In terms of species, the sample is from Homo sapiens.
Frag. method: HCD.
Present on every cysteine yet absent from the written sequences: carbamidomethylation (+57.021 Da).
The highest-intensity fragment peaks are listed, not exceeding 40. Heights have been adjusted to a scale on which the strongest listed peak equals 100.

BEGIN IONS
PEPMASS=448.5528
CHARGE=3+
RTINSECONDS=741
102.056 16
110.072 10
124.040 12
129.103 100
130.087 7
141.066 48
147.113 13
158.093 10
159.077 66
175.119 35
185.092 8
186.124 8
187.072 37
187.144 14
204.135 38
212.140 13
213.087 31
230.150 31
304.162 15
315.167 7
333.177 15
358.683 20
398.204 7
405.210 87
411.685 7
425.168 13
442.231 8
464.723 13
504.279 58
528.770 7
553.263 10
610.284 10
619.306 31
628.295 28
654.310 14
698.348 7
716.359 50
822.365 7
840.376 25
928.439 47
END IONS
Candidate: GETKPDPDVTER
P(correct): 0.99
Also possible: -
PTMs: none; Elemental formula: C55H90N16O23; Calculated mass: 1342.6365 Da; Precursor error: +0.1 ppm; Explained intensity: 70%; Protein: Hemopexin (HPX, P02790); Taxon: Homo sapiens
Explained peaks: 405.210 y3; 159.077 a2; 504.279 y4; 716.359 y6; 928.439 y8; 187.072 b2; 175.119 y1; 619.306 y5; 230.150 int(TK); 213.087 int(PD); 628.295 b6; 840.376 b8; 358.683 y6²⁺; 102.056 imm(E); 304.162 y2; 425.168 int(PDPD); 212.140 int(TK-H2O); 464.723 y8²⁺; 610.284 b6-H2O; 158.093 y1-NH3; 442.231 int(TKPD); 185.092 int(PD-CO); 411.685 b8-H2O²⁺; 698.348 y6-H2O; 398.204 b4-H2O; 822.365 b8-H2O; 528.770 y9²⁺